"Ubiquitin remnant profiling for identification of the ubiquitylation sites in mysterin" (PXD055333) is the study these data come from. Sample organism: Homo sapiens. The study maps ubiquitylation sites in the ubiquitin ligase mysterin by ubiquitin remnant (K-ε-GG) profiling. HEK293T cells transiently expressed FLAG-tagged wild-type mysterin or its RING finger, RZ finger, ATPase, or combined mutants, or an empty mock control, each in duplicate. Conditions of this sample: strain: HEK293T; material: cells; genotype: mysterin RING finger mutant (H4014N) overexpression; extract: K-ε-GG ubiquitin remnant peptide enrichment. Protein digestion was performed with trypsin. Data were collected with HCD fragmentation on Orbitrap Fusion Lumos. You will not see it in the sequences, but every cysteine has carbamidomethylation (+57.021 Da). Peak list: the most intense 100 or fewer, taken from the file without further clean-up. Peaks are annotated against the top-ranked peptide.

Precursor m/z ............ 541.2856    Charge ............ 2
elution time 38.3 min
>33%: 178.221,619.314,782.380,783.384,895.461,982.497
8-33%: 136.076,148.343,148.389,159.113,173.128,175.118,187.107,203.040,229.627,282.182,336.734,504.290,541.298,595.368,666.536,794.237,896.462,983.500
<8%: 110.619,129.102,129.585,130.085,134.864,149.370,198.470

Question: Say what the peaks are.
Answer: 782.380 is y5, 783.384 is y5 M+1, 619.314 is y4, 895.461 is y6, 982.497 is y7, 504.290 is y3, 187.107 is b2, 983.500 is y7 M+1, 159.113 is a2, 282.182 is b3-H2O, 896.462 is y6 M+1, 136.076 is Y immonium, 175.118 is y1

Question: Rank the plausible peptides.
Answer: VSIYDSK[GG]R
Confidence: 0.99
Other contenders: none

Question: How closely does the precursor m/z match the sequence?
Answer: Compared with the calculated m/z (541.2855), the error amounts to +0.3 ppm.